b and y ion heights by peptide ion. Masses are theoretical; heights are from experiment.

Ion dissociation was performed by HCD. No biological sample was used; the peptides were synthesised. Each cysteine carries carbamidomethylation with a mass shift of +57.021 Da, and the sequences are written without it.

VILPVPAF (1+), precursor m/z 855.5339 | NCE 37
166.086  4 <y1> | 213.160  46 <b2> | 237.123  17 <y2> | 326.244  7 <b3> | 334.176  100 <y3> | 423.297  10 <b4> |
433.245  4 <y4> | 530.297  1 <y5>

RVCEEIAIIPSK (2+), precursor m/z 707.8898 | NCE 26
147.113  5 <y1> | 234.145  5 <y2> | 331.198  100 <y3> | 394.192  1 <b6 2+> | 429.711  9 <b7 2+> | 444.282  10 <y4> |
486.253  6 <b8 2+> | 542.795  2 <b9 2+> | 557.366  1 <y5> | 674.293  2 <b5> | 787.377  3 <b6> | 858.414  12 <b7> |
971.498  25 <b8> | 1084.582  74 <b9> | 1268.667  2 <b11>

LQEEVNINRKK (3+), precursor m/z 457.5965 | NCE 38
147.113  26 <y1> | 242.150  36 <b2> | 273.180  3 <y4 2+> | 275.208  15 <y2> | 329.722  10 <y5 2+> | 371.193  5 <b3> |
386.743  33 <y6 2+> | 431.309  18 <y3> | 436.277  26 <y7 2+> | 500.235  2 <b4> | 500.799  11 <y8 2+> | 545.352  79 <y4> |
565.320  9 <y9 2+> | 612.838  4 <b10 2+> | 629.349  2 <y10 2+> | 658.436  49 <y5> | 772.479  100 <y6> | 871.547  38 <y7> |
1000.590  20 <y8> | 1129.632  5 <y9>

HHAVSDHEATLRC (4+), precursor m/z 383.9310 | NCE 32
138.066  14 <b2 2+> | 173.585  5 <b3 2+> | 179.048  11 <y1> | 223.119  3 <b4 2+> | 262.121  9 <b7 3+> | 266.635  2 <b5 2+> |
275.125  100 <b2> | 305.135  8 <b8 3+> | 324.148  11 <b6 2+> | 328.814  1 <b9 3+> | 335.150  27 <y2> | 346.162  40 <b3> |
392.678  21 <b7 2+> | 443.714  28 <y7 2+> | 445.231  6 <b4> | 448.234  27 <y3> | 457.199  10 <b8 2+> | 492.718  5 <b9 2+> |
501.227  4 <y8 2+> | 532.263  3 <b5> | 544.743  16 <y9 2+> | 549.281  43 <y4> | 594.277  2 <y10 2+> | 620.318  57 <y5> |
647.290  25 <b6> | 749.361  29 <y6> | 886.420  3 <y7>

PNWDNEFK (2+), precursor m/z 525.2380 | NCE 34
147.113  59 <y1> | 212.103  99 <b2> | 294.181  83 <y2> | 398.182  9 <b3> | 423.224  14 <y3> | 513.209  17 <b4> |
537.267  54 <y4> | 627.252  10 <b5> | 652.294  62 <y5> | 756.295  15 <b6> | 838.373  87 <y6> | 903.363  2 <b7> |
952.416  100 <y7>